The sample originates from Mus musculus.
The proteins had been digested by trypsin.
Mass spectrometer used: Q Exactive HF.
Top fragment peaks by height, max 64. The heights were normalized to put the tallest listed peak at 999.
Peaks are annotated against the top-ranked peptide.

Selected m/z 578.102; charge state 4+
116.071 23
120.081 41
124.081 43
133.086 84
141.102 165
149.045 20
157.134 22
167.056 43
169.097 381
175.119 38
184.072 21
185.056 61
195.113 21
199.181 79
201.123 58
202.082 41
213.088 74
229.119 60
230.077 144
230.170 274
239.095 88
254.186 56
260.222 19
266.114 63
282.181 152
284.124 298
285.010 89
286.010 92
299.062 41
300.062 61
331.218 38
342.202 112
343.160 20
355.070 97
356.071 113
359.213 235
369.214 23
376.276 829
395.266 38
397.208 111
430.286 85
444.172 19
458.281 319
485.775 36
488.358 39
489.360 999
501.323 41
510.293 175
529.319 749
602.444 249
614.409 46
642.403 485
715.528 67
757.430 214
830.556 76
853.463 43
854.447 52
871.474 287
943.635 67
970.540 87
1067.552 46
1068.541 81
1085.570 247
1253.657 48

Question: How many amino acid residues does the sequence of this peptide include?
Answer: 17 residues.

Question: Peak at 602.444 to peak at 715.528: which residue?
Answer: The match is leucine or isoleucine (L/I): gap 113.084, residue mass 113.084.

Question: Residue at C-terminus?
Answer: Lysine, written K.

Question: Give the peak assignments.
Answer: {"y1": 376.276, "y2": 489.360, "y3": 602.444, "y4": 715.528, "y5": 830.556, "y6": 943.635, "b1": 359.213, "b2": 458.281, "b3": 529.319, "b4": 642.403, "b5": 757.430, "b6": 871.474, "b7": 970.540, "b8": 1085.570, "b10": 1253.657, "b6-H2O": 853.463, "b6-NH3": 854.447, "b8-H2O": 1067.552, "b8-NH3": 1068.541, "a1": 331.218, "a2": 430.286, "a3": 501.323, "a4": 614.409, "internal PA-CO": 141.102, "internal PA": 169.097, "internal LD-CO": 201.123, "internal DN-CO": 202.082, "internal DP": 213.088, "internal LD": 229.119, "internal DN": 230.077, "internal PAI": 282.181, "internal DPA": 284.124, "internal ILD": 342.202, "internal LDN": 343.160, "internal PAIL": 395.266, "internal DPAI": 397.208, "internal DNVD": 444.172, "internal PAILD": 510.293, "tag ion": 230.170}

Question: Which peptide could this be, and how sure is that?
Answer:
1. [+229.1629]-EVALDNVDPAILDLIIK[+229.1629] | very strong

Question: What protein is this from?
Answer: Kelch-like protein 41 (Klhl41, A2AUC9), residues 73 to 89.

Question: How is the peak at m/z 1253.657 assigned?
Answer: It is b10 at m/z 1253.657: the first 10 residues (EVALDNVDPA), charge 1+.